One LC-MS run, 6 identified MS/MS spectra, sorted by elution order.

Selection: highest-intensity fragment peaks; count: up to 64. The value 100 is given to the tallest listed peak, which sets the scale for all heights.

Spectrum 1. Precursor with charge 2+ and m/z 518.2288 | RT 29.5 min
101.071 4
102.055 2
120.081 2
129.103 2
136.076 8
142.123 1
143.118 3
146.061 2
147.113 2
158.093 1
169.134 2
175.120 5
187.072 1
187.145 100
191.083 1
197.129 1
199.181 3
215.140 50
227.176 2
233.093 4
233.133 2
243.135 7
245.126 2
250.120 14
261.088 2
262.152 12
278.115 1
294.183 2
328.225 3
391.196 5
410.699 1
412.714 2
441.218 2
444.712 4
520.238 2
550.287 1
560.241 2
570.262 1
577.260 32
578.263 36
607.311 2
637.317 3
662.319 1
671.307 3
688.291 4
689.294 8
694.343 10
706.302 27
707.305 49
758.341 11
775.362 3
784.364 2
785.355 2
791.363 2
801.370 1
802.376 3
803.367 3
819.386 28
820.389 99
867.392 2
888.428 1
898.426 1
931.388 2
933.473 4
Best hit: NYSTEM[+15.9949]FK
How sure: fairly confident, 90%
Formula: C45H66N10O16S
Peak assignments:
- 102.055: imm. E
- 120.081: imm. F
- 129.103: y1-H2O
- 136.076: imm. Y
- 147.113: y1
- 250.120: a2
- 261.088: b2-NH3
- 278.115: b2
- 294.183: y2
- 441.218: y3
- 570.262: y4
- 607.311: y5-CH4SO
- 671.307: y5
- 694.343: y6-CH4SO
- 758.341: y6
Apparently also in the isolation window: TLLEGEESR, 2+, precursor 517.26. Ions: y1 175.120, b2 215.140, y2 262.152, b3 328.225, y3 391.196, y4 520.238, y5 577.260, y6 706.302, y7 819.386

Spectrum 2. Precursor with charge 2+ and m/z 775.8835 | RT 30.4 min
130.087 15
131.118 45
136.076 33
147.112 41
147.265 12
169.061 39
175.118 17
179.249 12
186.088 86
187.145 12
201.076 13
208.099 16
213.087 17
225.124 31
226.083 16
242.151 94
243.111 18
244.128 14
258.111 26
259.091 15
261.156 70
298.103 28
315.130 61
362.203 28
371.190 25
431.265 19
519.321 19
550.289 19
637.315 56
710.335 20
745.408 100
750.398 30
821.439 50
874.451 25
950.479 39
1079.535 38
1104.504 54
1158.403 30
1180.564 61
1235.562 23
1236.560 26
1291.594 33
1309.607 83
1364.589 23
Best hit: LQETEEALSSTSQK
How sure: confident, 99%
Formula: C63H107N17O28
Peak assignments:
- 130.087: y1-NH3
- 147.112: y1
- 225.124: b2-NH3
- 242.151: b2
- 258.111: internal QE
- 259.091: internal EE
- 362.203: y3
- 371.190: b3
- 550.289: y5
- 637.315: y6
- 710.335: y13-H2O 2+
- 750.398: y7
- 821.439: y8
- 950.479: y9
- 1079.535: y10
- 1180.564: y11
- 1291.594: y12-H2O
- 1309.607: y12

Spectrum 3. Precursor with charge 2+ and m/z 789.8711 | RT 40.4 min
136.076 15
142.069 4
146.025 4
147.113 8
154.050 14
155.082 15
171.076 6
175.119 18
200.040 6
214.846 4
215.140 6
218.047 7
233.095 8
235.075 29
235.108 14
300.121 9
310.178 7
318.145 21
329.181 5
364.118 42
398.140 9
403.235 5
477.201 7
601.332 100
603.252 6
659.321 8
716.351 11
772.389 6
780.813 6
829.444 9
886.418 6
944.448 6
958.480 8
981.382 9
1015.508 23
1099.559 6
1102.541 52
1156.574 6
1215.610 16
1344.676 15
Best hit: SM[+15.9949]ELSGEIDPETVR
How sure: confident, 99%
Formula: C64H107N17O27S
Peak assignments:
- 171.076: b2-CH4SO
- 175.119: y1
- 235.075: b2
- 300.121: b3-CH4SO
- 364.118: b3
- 477.201: b4
- 601.332: y5
- 603.252: b6-H2O
- 829.444: y7
- 958.480: y8
- 1015.508: y9
- 1102.541: y10
- 1344.676: y12

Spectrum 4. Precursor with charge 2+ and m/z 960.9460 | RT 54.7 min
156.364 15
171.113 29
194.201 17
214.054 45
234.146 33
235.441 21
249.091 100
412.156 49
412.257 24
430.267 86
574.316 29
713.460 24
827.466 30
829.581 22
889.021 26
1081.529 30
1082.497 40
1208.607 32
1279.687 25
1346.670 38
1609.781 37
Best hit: TM[+15.9949]YVMAFSM[+15.9949]GPVGSPVSK
How sure: fairly confident, 90%
Formula: C84H133N19O26S3
Peak assignments:
- 234.146: y2
- 249.091: b2
- 412.156: b3
- 412.257: y4-H2O
- 430.267: y4
- 574.316: y6
- 827.466: y9
- 1208.607: y12

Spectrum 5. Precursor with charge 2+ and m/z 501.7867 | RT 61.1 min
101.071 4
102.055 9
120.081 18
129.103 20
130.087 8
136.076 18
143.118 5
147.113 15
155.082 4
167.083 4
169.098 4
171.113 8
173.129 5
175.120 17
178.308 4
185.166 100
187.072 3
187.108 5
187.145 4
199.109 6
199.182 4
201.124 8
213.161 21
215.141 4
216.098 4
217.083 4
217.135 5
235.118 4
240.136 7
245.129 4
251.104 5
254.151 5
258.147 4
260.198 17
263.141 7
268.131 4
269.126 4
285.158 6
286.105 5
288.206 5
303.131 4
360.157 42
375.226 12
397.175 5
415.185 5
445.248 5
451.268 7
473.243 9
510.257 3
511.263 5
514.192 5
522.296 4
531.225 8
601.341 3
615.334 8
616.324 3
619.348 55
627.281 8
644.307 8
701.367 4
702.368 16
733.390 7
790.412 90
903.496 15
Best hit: VIGNPFDLK
How sure: confident, 99%
Formula: C47H75N11O13
Peak assignments:
- 120.081: imm. F
- 129.103: y1-H2O
- 130.087: y1-NH3
- 143.118: internal IG-CO
- 147.113: y1
- 171.113: internal IG
- 185.166: a2
- 213.161: b2
- 217.135: internal PF-CO
- 245.129: internal PF
- 260.198: y2
- 269.126: internal GNP
- 285.158: internal IGN
- 360.157: internal PFD
- 375.226: y3
- 473.243: internal PFDL
- 522.296: y4
- 601.341: y5-H2O
- 619.348: y5
- 733.390: y6
- 790.412: y7
- 903.496: y8

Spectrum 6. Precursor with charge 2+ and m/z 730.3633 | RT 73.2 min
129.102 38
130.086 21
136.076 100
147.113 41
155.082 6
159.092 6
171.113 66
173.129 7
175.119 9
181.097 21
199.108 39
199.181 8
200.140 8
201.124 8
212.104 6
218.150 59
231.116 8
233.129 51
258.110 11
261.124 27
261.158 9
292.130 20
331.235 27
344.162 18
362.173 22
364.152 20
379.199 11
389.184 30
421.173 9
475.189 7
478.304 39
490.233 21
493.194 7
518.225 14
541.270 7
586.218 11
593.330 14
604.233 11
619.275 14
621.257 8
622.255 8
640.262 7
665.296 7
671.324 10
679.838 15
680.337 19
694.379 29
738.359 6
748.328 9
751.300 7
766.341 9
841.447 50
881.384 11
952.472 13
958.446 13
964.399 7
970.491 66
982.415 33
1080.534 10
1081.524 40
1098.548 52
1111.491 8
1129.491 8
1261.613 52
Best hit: TPYQEFTDFLAK
How sure: confident, 99%
Formula: C69H98N14O21
Peak assignments:
- 129.102: y1-H2O
- 130.086: y1-NH3
- 136.076: imm. Y
- 147.113: y1
- 171.113: a2
- 181.097: b2-H2O
- 199.108: b2
- 200.140: y2-H2O
- 201.124: y2-NH3
- 218.150: y2
- 233.129: internal PY-CO
- 258.110: internal QE
- 261.124: internal PY
- 261.158: internal FL
- 292.130: internal YQ
- 331.235: y3
- 344.162: b3-H2O
- 362.173: b3
- 364.152: internal FTD
- 389.184: internal PYQ
- 421.173: internal YQE
- 478.304: y4
- 490.233: b4
- 493.194: internal EFTD
- 518.225: internal PYQE
- 541.270: y9-NH3 2+
- 593.330: y5
- 619.275: b5
- 665.296: internal PYQEF
- 671.324: y11-NH3 2+
- 679.838: y11 2+
- 680.337: y11 2+ iso1
- 694.379: y6
- 748.328: b6-H2O
- 766.341: b6
- 841.447: y7
- 952.472: y8-H2O
- 964.399: b8-H2O
- 970.491: y8
- 982.415: b8
- 1080.534: y9-H2O
- 1081.524: y9-NH3
- 1098.548: y9
- 1129.491: b9
- 1261.613: y10

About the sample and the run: Protease: trypsin. Instrument used: Orbitrap Fusion Lumos.